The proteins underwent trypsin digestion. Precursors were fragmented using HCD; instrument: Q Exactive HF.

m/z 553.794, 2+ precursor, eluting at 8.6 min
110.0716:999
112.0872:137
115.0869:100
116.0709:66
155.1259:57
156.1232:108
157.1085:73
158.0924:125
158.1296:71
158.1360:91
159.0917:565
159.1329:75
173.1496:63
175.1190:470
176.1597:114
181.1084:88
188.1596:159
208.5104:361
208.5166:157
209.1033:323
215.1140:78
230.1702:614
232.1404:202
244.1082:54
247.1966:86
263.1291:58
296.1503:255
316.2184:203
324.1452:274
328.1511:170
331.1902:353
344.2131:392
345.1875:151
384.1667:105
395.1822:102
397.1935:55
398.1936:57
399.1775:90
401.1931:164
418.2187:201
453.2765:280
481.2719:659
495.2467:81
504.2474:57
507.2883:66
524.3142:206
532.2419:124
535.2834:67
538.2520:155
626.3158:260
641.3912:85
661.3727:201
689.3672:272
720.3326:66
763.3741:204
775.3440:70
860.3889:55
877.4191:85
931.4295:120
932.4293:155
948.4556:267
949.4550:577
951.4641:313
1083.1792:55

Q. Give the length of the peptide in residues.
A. 7 residues long.

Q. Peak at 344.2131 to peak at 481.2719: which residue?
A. For a gap of 137.0588, the match is histidine (H), with residue mass 137.0589.

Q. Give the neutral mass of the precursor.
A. Multiplying (m/z − 1.00728) by 2 gives a neutral mass of 1105.573 Da.

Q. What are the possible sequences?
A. [TMT6plex]-NHAHWGR, probable, 95%

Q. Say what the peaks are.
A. y1 = 175.12, y2 = 232.14, y3 = 418.22, y5 = 626.32, y6 = 763.37, b1 = 344.21, b2 = 481.27, b4 = 689.37, b4^2+ = 345.19, y1-H2O = 157.11, y1-NH3 = 158.09, y2-NH3 = 215.11, y3-NH3 = 401.19, y4-NH3 = 538.25, b3-NH3 = 535.28, a1 = 316.22, a2 = 453.28, a3 = 524.31, a4 = 661.37, int(HA-CO) = 181.11, int(HA) = 209.10, int(WG) = 244.11, int(HW-CO) = 296.15, int(HW) = 324.15, int(AHW) = 395.18, int(HAHW) = 532.24, imm. H = 110.07, imm. R-NH3 = 112.09, imm. W = 159.09, cleaved tag = 230.17